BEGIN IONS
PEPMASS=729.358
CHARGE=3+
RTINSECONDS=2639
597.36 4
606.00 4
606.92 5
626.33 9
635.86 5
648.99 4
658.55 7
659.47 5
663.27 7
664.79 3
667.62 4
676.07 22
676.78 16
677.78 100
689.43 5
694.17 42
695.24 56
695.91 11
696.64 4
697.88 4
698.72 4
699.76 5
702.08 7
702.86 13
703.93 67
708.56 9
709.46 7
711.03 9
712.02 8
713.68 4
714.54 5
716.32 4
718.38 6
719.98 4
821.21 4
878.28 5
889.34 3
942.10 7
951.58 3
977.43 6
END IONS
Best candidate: (cam)-ARESYGFNNIVGYPKEER
ID confidence: 0.30
Lower-ranked matches: none
Fragment annotation:
  977.43 y8

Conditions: The sample: material: liver. enzyme=trypsin. Note that fragmentation was by CID. MS2 resolution: low (0.5 m/z tolerance).